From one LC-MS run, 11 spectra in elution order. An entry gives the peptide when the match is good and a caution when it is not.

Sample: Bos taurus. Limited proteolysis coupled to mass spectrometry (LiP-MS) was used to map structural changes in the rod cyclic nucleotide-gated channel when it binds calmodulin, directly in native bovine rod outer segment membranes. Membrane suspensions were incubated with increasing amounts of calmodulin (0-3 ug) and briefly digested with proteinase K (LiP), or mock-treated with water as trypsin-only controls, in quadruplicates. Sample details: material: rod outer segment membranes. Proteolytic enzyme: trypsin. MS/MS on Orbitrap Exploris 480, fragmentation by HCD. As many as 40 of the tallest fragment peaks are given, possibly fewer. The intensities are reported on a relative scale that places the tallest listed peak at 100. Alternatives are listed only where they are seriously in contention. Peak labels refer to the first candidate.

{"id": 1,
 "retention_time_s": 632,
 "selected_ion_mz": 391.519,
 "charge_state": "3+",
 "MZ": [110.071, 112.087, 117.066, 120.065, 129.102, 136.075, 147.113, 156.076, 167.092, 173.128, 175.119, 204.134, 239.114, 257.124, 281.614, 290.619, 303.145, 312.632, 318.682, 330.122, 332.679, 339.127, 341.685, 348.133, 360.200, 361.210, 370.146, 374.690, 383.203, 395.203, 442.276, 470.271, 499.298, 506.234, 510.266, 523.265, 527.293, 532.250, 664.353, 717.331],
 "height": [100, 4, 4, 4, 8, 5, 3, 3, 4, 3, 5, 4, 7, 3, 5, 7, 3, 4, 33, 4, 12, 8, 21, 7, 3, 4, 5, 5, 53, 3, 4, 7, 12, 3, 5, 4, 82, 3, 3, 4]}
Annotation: y1 +K = 147.11, y2 +G = 204.13, b4 = 532.25, b6 +GQ = 717.33, y1-H2O = 129.10, b2-NH3 = 303.15, Imm-H = 110.07, Imm-R-NH3 = 112.09, Imm-Y = 136.08
Top hit: YRPDGQHDGK
How sure: tentative
Other contenders: none close

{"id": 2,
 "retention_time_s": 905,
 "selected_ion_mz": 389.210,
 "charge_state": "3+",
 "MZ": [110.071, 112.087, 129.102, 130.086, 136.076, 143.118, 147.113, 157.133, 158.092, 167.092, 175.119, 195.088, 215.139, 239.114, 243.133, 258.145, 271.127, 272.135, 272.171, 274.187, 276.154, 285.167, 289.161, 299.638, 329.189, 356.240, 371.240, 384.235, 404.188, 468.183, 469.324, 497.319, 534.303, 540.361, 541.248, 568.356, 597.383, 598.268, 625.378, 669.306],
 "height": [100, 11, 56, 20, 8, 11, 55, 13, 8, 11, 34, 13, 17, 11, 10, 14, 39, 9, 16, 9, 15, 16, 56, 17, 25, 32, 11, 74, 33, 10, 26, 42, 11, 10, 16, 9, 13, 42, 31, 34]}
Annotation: y1 +R = 175.12, y2 +N = 289.16, y3 +D = 404.19, y4 +H = 541.25, y4^2 = 271.13, y5 +G = 598.27, y5^2 = 299.64, y6 +A = 669.31, b3 +RAG = 285.17, b4 +V = 384.24, b5 +L = 497.32, b6 +A = 568.36, b7 +G = 625.38, y1-NH3 = 158.09, y2-NH3 = 272.14, a4 = 356.24, a5 = 469.32, a6 = 540.36, a7 = 597.38, int(GH-CO) = 167.09, int(GH) = 195.09, Imm-H = 110.07, Imm-R-NH3 = 112.09
Top hit: RAGVLAGHDNR
How sure: firm
Other contenders: none close

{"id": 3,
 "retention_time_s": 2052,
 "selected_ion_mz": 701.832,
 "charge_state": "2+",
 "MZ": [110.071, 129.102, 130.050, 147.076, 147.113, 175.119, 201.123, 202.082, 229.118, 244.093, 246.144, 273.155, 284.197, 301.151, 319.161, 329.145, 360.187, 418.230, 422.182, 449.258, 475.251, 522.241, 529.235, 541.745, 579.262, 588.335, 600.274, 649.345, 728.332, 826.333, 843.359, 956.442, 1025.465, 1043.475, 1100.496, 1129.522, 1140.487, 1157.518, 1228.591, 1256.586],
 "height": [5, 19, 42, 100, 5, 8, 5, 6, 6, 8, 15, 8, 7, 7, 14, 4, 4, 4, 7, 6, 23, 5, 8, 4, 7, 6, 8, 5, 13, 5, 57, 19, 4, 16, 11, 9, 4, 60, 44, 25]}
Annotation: y1 +Q = 147.08, y2 +V = 246.14, y4 +GG = 360.19, b4 = 529.24, b5 +A = 600.27, b6 +Q = 728.33, b7 +D = 843.36, b7^2 = 422.18, b8 +L = 956.44, b9 +S = 1043.48, b9^2 = 522.24, b10 +G = 1100.50, b11 +G = 1157.52, b11^2 = 579.26, b12 +V = 1256.59, y1-NH3 = 130.05, y2-NH3 = 229.12, b7-NH3 = 826.33, b9-H2O = 1025.47, b10-H2O^2 = 541.75, b11-NH3 = 1140.49, a11 = 1129.52, a12 = 1228.59, int(LS) = 201.12, int(SGG) = 202.08, int(NE) = 244.09, int(SGGV) = 301.15, int(EAQ) = 329.15
Top hit: RNEEAQDLSGGVQ
How sure: firm
Other contenders: none close

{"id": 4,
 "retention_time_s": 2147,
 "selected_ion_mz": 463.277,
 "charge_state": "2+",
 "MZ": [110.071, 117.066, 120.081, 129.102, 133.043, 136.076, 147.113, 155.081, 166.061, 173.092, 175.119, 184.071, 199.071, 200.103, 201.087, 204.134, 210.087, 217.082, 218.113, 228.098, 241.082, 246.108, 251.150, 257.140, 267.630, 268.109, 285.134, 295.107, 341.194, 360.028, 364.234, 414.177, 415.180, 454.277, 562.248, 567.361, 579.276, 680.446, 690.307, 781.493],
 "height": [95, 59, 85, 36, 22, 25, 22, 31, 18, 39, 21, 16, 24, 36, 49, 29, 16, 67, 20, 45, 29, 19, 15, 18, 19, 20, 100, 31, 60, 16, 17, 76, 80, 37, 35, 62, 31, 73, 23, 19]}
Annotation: y1 +K = 147.11, y2 +G = 204.13, y3 +H = 341.19, y4 +L = 454.28, y5 +L = 567.36, y6 +L = 680.45, b2 +[Carbamidomethyl]-TS = 246.11, y1-H2O = 129.10, b2-H2O = 228.10, a2 = 218.11, int(LLH) = 364.23, Imm-H = 110.07
Top hit: [Carbamidomethyl]-TSLLLHGK
How sure: fair
Other contenders: none close

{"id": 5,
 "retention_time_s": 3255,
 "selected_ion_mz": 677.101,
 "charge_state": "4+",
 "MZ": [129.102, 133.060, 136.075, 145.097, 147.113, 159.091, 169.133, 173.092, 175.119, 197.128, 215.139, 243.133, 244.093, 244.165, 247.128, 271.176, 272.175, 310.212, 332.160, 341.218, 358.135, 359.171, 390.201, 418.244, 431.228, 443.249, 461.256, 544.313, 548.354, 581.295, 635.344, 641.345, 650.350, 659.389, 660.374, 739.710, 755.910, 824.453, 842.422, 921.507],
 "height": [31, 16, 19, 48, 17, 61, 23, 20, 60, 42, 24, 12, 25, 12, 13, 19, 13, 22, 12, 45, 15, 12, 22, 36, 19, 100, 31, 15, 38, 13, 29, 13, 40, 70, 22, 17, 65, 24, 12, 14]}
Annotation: y1 +K = 147.11, y2 +P = 244.17, y3 +P = 341.22, y7 = 824.45, y8 +P = 921.51, y8^2 = 461.26, b2 +TA = 173.09, b3 +W = 359.17, b16^2 = 842.42, y1-H2O = 129.10, a2 = 145.10, int(PPEEK) = 581.30, Imm-W = 159.09
Top hit: TAWLQGAGPH[Carbamidomethyl]RPAPGETPPEEKPPK
How sure: speculative
Other contenders: none close

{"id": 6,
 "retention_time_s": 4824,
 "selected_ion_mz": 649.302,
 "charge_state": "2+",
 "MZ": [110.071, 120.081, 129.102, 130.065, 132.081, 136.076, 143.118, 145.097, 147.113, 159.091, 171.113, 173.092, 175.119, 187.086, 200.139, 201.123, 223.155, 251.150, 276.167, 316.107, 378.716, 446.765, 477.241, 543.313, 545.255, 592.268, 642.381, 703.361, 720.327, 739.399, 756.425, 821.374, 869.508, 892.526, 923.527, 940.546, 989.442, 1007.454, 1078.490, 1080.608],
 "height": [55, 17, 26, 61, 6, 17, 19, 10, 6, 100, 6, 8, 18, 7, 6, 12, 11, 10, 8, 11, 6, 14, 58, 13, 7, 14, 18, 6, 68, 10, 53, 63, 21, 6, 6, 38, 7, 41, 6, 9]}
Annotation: none
Top hit: unknown

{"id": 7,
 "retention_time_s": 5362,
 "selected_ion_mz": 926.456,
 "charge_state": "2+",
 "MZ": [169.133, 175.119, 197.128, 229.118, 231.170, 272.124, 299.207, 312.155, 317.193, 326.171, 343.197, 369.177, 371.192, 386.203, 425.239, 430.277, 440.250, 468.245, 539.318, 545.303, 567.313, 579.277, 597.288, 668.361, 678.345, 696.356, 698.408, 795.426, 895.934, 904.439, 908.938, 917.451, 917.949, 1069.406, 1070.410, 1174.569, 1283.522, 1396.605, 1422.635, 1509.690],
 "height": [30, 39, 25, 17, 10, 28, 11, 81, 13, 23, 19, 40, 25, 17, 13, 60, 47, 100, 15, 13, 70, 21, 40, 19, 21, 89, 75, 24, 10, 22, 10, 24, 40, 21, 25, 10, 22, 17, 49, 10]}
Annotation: y1 +R = 175.12, y3 +AA = 317.19, y4 +I = 430.28, y5 +D = 545.30, y11 = 1174.57, b7 = 678.35, b14 = 1422.64, y11-NH3^2 = 579.28, prec-H2O^2 = 917.45, prec-NH3^2 = 917.95, int(DIAA) = 371.19
Top hit: GVGIISEGNETVEDIAAR with a sodium ion in place of a proton (+21.982 Da) (unlocalised)
How sure: tentative
Other contenders: none close

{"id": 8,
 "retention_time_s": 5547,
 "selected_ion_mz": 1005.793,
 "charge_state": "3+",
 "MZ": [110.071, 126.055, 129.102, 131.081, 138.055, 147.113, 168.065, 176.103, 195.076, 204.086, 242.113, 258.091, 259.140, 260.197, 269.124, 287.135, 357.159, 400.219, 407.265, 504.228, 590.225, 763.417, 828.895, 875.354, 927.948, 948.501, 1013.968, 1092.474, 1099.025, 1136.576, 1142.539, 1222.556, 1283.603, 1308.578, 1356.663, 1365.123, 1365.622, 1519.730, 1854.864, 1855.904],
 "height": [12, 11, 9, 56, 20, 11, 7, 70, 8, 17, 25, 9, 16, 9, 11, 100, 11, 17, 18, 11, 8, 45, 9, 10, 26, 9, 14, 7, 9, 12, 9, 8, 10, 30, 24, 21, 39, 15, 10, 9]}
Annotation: y1 +K = 147.11, y2 +I = 260.20, y3 +F = 407.27, y6 +PC[Carbamidomethyl]V = 763.42, y8 +GQ = 948.50, y10 +ST = 1136.58, y12 +GY = 1356.66, y13 +Y = 1519.73, y14^2 +H = 828.90, y16^2 +PT = 927.95, y18^2 +GD = 1013.97, y20^2 +GI = 1099.03, y21^2 +S = 1142.54, y22^2 +C[Carbamidomethyl] = 1222.56, y24^2 +GD = 1308.58, y25^2 +L = 1365.12, b2 +[Carbamidomethyl]-TQ = 287.14, b3 +L = 400.22, y1-H2O = 129.10, b2-H2O = 269.12, a1 = 131.08, a2 = 259.14, int(PC[Carbamidomethyl]) = 258.09, int(PC[Carbamidomethyl]V) = 357.16, int(PC[Carbamidomethyl]VF) = 504.23, Imm-H = 110.07, y25^2 iso1 = 1365.62
Top hit: [Carbamidomethyl]-TQLGDC[Carbamidomethyl]SGIGDPTHYGYSTGQPC[Carbamidomethyl]VFIK
How sure: fair
Other contenders: none close

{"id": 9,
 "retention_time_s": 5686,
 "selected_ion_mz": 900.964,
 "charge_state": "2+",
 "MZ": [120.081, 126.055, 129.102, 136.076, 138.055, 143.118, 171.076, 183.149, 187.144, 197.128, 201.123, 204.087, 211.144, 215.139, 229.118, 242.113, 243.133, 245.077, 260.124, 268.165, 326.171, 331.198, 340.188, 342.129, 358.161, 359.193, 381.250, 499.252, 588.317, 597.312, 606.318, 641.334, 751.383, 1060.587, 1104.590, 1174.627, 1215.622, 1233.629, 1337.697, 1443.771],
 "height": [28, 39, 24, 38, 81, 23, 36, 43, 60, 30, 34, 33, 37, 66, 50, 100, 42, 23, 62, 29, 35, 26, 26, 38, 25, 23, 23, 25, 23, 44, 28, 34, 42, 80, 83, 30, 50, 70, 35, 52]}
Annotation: y10 = 1104.59, y11 +E = 1233.63, y13 +PL = 1443.77, b2 +ID = 229.12, b3 +E = 358.16, y2-H2O = 215.14, y11-H2O = 1215.62, a2 = 201.12, int(EPL) = 340.19, int(DEP) = 342.13
Top hit: IDEPLEGSEDRIITIT
How sure: good
Other contenders: none close

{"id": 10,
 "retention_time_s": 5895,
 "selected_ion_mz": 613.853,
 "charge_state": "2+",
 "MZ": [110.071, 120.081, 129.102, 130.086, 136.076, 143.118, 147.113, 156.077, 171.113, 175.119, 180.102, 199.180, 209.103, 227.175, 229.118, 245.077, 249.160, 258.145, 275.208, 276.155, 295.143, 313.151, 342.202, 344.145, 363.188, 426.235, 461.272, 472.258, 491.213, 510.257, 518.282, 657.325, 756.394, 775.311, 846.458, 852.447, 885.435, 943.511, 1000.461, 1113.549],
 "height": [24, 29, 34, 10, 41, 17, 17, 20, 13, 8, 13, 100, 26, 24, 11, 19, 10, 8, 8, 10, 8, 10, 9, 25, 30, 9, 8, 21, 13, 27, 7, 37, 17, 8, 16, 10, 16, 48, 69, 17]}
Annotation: y1 +K = 147.11, y2 +E = 276.16, y4 +LE = 518.28, y7 +SQL = 846.46, y8 +P = 943.51, y8^2 = 472.26, b2 +GL = 171.11, y1-H2O = 129.10, y1-NH3 = 130.09, y2-H2O = 258.15, a2 = 143.12
Top hit: GLIPSQLLEEK
How sure: firm
Other contenders: none close

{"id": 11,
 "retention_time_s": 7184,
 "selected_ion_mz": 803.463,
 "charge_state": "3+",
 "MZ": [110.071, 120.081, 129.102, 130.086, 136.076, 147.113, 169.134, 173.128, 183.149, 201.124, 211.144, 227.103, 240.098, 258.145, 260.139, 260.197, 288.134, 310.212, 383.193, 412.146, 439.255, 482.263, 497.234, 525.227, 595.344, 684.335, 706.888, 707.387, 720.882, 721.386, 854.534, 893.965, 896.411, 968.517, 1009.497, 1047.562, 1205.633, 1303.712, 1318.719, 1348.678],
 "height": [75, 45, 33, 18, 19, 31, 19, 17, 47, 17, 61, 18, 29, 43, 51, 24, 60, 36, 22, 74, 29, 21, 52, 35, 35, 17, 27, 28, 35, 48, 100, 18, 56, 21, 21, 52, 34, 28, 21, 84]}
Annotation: y1 +K = 147.11, y2 +I = 260.20, y8 = 854.53, b3 +SGL = 258.15, b14^2 = 720.88, b19^2 = 968.52, y1-H2O = 129.10, y1-NH3 = 130.09, int(IPV) = 310.21, int(PVAD) = 383.19, int(PVADV) = 482.26, int(PVADVL) = 595.34, Imm-H = 110.07, b14^2 iso1 = 721.39
Top hit: SGLTPLHLVAQEGHIPVADVLIK as its M+1 isotope
How sure: good
Other contenders: none close